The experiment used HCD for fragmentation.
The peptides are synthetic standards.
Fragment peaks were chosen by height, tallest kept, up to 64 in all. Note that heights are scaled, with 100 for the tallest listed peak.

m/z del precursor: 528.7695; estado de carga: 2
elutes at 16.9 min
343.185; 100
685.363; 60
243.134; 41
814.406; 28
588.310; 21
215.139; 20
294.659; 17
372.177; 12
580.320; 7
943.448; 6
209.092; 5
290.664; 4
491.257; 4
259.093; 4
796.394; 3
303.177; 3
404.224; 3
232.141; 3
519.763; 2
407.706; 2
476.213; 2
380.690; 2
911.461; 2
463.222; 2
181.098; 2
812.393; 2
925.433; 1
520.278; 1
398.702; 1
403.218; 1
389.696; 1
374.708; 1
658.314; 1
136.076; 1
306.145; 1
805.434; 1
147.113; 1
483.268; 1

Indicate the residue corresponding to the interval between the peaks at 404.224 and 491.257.
The match is serine (S): gap 87.033, residue mass 87.032.

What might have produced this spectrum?
IEEPPSTAGR
Reliability: very strong

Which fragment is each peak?
232.141 (y2) | 303.177 (y3) | 404.224 (y4) | 491.257 (y5) | 588.310 (y6) | 294.659 (y6 2+) | 685.363 (y7) | 343.185 (y7 2+) | 814.406 (y8) | 407.706 (y8 2+) | 943.448 (y9) | 243.134 (b2) | 372.177 (b3) | 796.394 (y8-H2O) | 398.702 (y8-H2O 2+) | 925.433 (y9-H2O) | 463.222 (y9-H2O 2+) | 215.139 (a2) | 519.763 (precursor-H2O 2+) | 259.093 (EE internal)